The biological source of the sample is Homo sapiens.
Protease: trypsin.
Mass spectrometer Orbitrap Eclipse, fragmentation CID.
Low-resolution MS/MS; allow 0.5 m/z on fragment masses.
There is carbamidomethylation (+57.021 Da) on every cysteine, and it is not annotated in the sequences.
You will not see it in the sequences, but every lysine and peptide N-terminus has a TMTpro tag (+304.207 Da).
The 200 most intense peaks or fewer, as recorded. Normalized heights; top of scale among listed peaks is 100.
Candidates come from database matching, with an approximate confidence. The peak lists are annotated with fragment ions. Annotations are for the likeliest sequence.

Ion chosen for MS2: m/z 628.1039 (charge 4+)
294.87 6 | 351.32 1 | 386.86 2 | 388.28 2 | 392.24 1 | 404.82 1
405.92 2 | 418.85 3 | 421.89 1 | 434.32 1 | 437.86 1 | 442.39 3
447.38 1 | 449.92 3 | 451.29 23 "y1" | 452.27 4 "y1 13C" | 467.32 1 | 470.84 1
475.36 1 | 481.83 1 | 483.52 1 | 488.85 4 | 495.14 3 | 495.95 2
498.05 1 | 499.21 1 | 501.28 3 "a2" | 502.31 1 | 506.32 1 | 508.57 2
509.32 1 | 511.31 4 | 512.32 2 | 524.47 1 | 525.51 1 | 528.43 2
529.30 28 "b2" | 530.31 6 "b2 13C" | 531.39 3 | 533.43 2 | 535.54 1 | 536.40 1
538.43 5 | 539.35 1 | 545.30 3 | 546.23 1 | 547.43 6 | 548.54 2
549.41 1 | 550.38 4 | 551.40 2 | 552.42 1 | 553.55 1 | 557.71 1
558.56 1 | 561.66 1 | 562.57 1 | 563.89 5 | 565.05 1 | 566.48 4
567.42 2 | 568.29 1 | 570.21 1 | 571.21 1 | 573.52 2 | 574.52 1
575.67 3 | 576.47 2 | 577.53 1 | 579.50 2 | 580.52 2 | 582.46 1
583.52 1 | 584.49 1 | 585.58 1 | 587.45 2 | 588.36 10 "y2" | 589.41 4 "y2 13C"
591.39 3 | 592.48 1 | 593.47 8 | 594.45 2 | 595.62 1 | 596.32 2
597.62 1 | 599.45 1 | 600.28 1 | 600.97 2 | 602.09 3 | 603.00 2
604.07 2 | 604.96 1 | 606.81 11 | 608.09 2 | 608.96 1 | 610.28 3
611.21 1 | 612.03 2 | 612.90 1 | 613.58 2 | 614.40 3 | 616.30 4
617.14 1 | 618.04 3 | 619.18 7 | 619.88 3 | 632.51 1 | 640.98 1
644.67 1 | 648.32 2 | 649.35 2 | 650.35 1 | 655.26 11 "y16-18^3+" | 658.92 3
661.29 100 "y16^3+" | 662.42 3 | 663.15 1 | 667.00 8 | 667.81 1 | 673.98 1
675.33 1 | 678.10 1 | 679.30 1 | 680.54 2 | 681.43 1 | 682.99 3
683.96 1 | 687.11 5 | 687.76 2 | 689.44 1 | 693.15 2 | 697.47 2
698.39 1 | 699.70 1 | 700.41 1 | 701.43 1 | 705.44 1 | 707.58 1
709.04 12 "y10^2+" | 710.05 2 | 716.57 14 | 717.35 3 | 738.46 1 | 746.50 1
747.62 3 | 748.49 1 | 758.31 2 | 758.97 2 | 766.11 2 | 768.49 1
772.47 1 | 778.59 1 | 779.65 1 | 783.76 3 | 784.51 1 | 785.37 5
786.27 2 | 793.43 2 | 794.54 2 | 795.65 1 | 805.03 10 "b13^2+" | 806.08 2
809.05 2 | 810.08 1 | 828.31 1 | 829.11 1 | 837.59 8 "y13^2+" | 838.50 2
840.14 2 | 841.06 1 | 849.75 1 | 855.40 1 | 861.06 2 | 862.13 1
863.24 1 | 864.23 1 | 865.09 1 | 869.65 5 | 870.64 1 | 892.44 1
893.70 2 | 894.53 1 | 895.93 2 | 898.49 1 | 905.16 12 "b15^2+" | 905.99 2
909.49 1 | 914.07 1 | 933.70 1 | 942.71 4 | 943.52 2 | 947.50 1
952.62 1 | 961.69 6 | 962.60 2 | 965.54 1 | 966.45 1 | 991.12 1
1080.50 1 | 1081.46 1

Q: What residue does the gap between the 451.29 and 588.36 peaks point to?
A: For a gap of 137.07, the match is histidine (H), with residue mass 137.06.

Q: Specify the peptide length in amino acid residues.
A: A total of 18 residues.

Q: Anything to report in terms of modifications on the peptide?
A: No, nothing to report.

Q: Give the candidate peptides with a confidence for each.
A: SHPPIGTVGLTEDEAIHK
Estimated confidence: 99%